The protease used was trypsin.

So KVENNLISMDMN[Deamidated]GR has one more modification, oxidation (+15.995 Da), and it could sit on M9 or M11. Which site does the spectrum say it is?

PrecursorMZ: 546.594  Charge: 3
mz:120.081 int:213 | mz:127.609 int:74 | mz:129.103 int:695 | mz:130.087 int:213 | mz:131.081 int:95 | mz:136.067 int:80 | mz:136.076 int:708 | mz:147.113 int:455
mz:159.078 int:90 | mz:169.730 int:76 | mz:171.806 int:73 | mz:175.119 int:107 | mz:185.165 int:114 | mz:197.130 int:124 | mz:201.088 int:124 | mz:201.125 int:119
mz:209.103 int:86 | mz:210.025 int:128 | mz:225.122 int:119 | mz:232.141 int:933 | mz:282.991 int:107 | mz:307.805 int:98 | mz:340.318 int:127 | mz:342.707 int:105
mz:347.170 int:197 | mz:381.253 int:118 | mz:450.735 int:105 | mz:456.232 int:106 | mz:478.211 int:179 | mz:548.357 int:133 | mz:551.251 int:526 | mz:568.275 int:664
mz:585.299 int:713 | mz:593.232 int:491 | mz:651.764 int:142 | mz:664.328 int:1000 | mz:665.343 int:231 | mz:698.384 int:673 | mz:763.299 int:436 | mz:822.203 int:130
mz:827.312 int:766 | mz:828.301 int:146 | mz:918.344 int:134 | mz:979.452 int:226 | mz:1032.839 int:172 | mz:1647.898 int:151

The modification sits at M9, so the peptide is KVENNLISM[Oxidation]DMN[Deamidated]GR. y4 at 478.211 and y5 at 593.232 can be explained by M9 but not by M11.

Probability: 0.99
Peak assignments: 175.119 [y1]; 232.141 [y2]; 347.170 [y3]; 478.211 [y4]; 593.232 [y5]; 827.312 [y7]; 585.299 [b5]; 698.384 [b6]; 568.275 [b5-NH3]